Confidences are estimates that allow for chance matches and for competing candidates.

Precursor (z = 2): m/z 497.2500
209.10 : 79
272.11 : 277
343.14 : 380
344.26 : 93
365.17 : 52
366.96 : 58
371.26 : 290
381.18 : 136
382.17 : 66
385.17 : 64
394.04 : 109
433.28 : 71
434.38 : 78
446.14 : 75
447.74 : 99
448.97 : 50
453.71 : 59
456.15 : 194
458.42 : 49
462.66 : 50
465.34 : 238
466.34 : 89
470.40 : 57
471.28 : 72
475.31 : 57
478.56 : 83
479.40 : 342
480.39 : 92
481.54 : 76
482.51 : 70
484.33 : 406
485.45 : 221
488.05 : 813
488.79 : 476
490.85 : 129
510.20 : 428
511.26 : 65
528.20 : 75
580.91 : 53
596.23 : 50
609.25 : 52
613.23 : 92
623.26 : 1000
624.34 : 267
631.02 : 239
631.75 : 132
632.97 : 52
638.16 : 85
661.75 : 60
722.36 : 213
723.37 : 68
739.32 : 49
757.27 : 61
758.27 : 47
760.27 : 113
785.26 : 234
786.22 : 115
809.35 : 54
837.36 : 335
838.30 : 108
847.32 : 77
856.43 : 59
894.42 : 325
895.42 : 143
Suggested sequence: VGDVIESM[Oxidation]K (confidence 99%)
Mods: oxidation on M8
Theoretical neutral mass: 992.4848 Da
Mass error: +0.6 ppm
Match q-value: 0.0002
Protein: peptidylprolyl isomerase (KP509_32G007000, A0A8T2QSX5)
Residues: 451-459
Protein's organism: Ceratopteris richardii
Observed mass: 992.485 Da
Order not shown by the fragments: S7-M8
Annotated peaks:
209.10 : 79 ?
272.11 : 277 b3
343.14 : 380 ?
344.26 : 93 ?
365.17 : 52 ?
366.96 : 58 ?
371.26 : 290 b4
381.18 : 136 y3
382.17 : 66 ?
385.17 : 64 ?
394.04 : 109 ?
433.28 : 71 ?
434.38 : 78 ?
446.14 : 75 ?
447.74 : 99 y8 2+
448.97 : 50 ?
453.71 : 59 ?
456.15 : 194 ?
458.42 : 49 ?
462.66 : 50 ?
465.34 : 238 ?
466.34 : 89 ?
470.40 : 57 ?
471.28 : 72 ?
475.31 : 57 ?
478.56 : 83 ?
479.40 : 342 ?
480.39 : 92 ?
481.54 : 76 ?
482.51 : 70 ?
484.33 : 406 b5
485.45 : 221 ?
488.05 : 813 parent-H2O 2+
488.79 : 476 ?
490.85 : 129 ?
510.20 : 428 y4
511.26 : 65 y4 isotope
528.20 : 75 ?
580.91 : 53 ?
596.23 : 50 ?
609.25 : 52 ?
613.23 : 92 b6
623.26 : 1000 y5
624.34 : 267 y5 isotope
631.02 : 239 ?
631.75 : 132 ?
632.97 : 52 ?
638.16 : 85 ?
661.75 : 60 ?
722.36 : 213 y6
723.37 : 68 y6 isotope
739.32 : 49 ?
757.27 : 61 ?
758.27 : 47 ?
760.27 : 113 ?
785.26 : 234 ?
786.22 : 115 ?
809.35 : 54 ?
837.36 : 335 y7
838.30 : 108 y7 isotope
847.32 : 77 b8
856.43 : 59 ?
894.42 : 325 y8
895.42 : 143 y8 isotope

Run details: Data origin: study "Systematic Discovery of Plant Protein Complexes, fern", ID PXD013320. The specimen is from Ceratopteris richardii. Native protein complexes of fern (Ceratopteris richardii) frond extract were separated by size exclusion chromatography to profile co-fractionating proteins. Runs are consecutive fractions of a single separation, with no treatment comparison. For digestion, trypsin was used. Spectra were acquired on Orbitrap Fusion. Fragment tolerance: 0.5 m/z.